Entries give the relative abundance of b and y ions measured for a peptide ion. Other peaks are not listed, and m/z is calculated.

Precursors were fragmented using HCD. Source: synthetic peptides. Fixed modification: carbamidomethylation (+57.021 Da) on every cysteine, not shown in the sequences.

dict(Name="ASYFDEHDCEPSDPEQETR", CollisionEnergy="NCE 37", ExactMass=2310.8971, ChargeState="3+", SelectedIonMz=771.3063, mz_values=np.array([159.076, 175.119, 276.167, 322.140, 380.185, 405.209, 529.741, 533.268, 584.235, 662.310, 759.363, 800.321, 850.337, 864.842, 874.390, 922.355, 961.422, 965.364, 995.890, 1058.475, 1125.394, 1187.517, 1254.437, 1347.548, 1462.575, 1553.549]), intensity_values=np.array([0.06, 0.08, 0.16, 0.02, 0.10, 0.04, 0.03, 0.16, 0.01, 0.10, 1.00, 0.01, 0.02, 0.01, 0.06, 0.01, 0.08, 0.03, 0.01, 0.19, 0.03, 0.02, 0.03, 0.02, 0.02, 0.01]), ion=["b2", "y1", "y2", "b3", "y6 2+", "y3", "y9 2+", "y4", "b5", "y5", "y6", "y13 2+", "b7", "y14 2+", "y7", "y15 2+", "y8", "b8", "y16 2+", "y9", "b9", "y10", "b10", "y11", "y12", "b13"])

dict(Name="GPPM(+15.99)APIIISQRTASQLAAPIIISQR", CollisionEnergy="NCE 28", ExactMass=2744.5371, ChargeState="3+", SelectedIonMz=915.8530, mz_values=np.array([155.081, 175.119, 252.134, 390.210, 399.170, 413.761, 470.207, 680.344, 725.398, 793.428, 826.515, 832.943, 877.008, 889.485, 920.524, 960.522, 968.589, 977.066, 1033.608, 1081.673, 1090.150, 1138.676, 1174.195, 1247.712, 1296.239]), intensity_values=np.array([0.23, 0.04, 0.06, 0.02, 0.13, 0.03, 0.38, 0.03, 0.02, 0.04, 0.13, 0.03, 0.03, 0.04, 0.16, 0.05, 0.08, 0.11, 0.09, 0.02, 0.02, 1.00, 0.20, 0.07, 0.52]), ion=["b2", "y1", "b3", "y3", "b4", "y7 2+", "b5", "b7", "b14 2+", "b8", "y7", "b16 2+", "y16 2+", "b17 2+", "y17 2+", "b19 2+", "y9", "y18 2+", "y19 2+", "y10", "y20 2+", "y21 2+", "y22 2+", "y23 2+", "y24 2+"])

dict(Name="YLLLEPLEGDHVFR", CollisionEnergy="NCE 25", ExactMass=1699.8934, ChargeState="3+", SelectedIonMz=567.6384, mz_values=np.array([175.119, 277.155, 322.187, 365.685, 390.239, 421.256, 503.323, 535.275, 558.315, 599.796, 632.365, 656.338, 673.342, 712.880, 730.363, 769.422, 859.406, 972.490, 1069.542, 1198.585]), intensity_values=np.array([0.01, 0.44, 0.02, 0.01, 0.12, 0.01, 0.02, 1.00, 0.03, 0.30, 0.01, 0.44, 0.01, 0.92, 0.08, 0.08, 0.07, 0.01, 0.21, 0.04]), ion=["y1", "b2", "y2", "y6 2+", "b3", "y3", "b4", "y9 2+", "y4", "y10 2+", "b5", "y11 2+", "y5", "y12 2+", "y6", "y13 2+", "y7", "y8", "y9", "y10"])

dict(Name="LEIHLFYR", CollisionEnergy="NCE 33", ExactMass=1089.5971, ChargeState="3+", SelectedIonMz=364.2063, mz_values=np.array([175.119, 243.129, 243.134, 338.182, 368.200, 424.742, 485.251, 493.277, 598.335, 735.394]), intensity_values=np.array([0.25, 0.05, 0.05, 0.19, 0.84, 0.05, 0.73, 0.05, 1.00, 0.38]), ion=["y1", "y3 2+", "b2", "y2", "y5 2+", "y6 2+", "y3", "b4", "y4", "y5"])

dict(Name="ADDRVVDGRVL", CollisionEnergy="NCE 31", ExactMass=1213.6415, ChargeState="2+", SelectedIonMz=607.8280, mz_values=np.array([187.071, 444.293, 457.283, 492.746, 514.796, 559.320, 658.388, 757.457, 771.363]), intensity_values=np.array([0.04, 0.38, 0.20, 0.10, 1.00, 0.07, 0.07, 0.06, 0.29]), ion=["b2", "y4", "y8 2+", "b9 2+", "y9 2+", "y5", "y6", "y7", "b7"])

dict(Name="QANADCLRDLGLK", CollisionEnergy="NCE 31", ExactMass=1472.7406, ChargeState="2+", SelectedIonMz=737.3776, mz_values=np.array([147.113, 200.103, 260.197, 314.146, 317.218, 385.183, 430.302, 487.776, 500.210, 545.329, 580.808, 607.783, 637.830, 664.325, 673.348, 814.515, 929.426, 974.545, 1044.453, 1089.572, 1157.537, 1160.609, 1214.558, 1274.652, 1327.642, 1345.689]), intensity_values=np.array([0.73, 0.36, 0.24, 0.14, 0.41, 0.07, 1.00, 0.30, 0.13, 0.09, 0.09, 0.19, 0.52, 0.30, 0.38, 0.09, 0.06, 0.50, 0.58, 0.40, 0.12, 0.30, 0.21, 0.51, 0.26, 0.14]), ion=["y1", "b2", "y2", "b3", "y3", "b4", "y4", "y8 2+", "b5", "y5", "y10 2+", "b11 2+", "y11 2+", "b12 2+", "y12 2+", "y7", "b8", "y8", "b9", "y9", "b10", "y10", "b11", "y11", "b12", "y12"])

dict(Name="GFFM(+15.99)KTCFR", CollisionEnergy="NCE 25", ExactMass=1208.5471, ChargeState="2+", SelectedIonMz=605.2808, mz_values=np.array([175.119, 205.097, 322.187, 352.166, 356.184, 429.702, 482.218, 499.201, 503.236, 576.770, 583.266, 627.296, 711.361, 728.344, 858.396, 888.374, 1005.464, 1035.443]), intensity_values=np.array([0.09, 0.14, 0.05, 0.28, 0.01, 0.27, 0.17, 0.15, 1.00, 0.15, 0.63, 0.03, 0.44, 0.05, 0.25, 0.01, 0.16, 0.03]), ion=["y1", "b2", "y2", "b3", "y5 2+", "y6 2+", "y3", "b4", "y7 2+", "y8 2+", "y4", "b5", "y5", "b6", "y6", "b7", "y7", "b8"])